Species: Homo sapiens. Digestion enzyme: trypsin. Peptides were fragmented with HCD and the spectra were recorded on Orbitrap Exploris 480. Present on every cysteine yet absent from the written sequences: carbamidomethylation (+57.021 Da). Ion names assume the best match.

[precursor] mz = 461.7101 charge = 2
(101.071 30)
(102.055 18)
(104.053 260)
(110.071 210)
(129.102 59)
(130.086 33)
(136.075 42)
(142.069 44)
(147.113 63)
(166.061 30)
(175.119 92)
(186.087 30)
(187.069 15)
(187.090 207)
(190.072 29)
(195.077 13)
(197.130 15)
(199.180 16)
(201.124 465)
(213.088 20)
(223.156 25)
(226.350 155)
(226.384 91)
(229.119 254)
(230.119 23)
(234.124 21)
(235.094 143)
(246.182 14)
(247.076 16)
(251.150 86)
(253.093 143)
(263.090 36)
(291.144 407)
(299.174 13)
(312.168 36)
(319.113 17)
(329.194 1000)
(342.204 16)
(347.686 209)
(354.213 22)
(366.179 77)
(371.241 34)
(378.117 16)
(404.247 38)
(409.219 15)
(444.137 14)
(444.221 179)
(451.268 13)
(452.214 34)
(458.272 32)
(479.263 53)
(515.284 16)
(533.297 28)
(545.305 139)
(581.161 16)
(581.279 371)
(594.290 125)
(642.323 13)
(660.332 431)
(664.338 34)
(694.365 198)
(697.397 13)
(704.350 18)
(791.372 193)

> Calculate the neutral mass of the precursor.
The calculation (m/z − 1.00728) × 2 returns 921.406 Da.

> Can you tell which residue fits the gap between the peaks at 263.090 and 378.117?
gap=115.027; residue=aspartate (D); residue mass=115.027

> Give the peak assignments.
104.05 (imm(M)) | 175.12 (y1) | 235.09 (a2) | 263.09 (b2) | 354.21 (y3-NH3) | 371.24 (y3) | 378.12 (b3) | 458.27 (y4) | 545.31 (y5) | 642.32 (y6-H2O) | 660.33 (y6) | 791.37 (y7)

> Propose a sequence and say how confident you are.
1) MMDSSPVR: almost certain, 99%
Another precursor seems to contribute: DIIHDPGR/2 at m/z 461.74, with 229.12 (b2) | 329.19 (y3) | 342.20 (b3) | 444.22 (y4) | 479.26 (b4) | 581.28 (y5) | 594.29 (b5) | 694.37 (y6)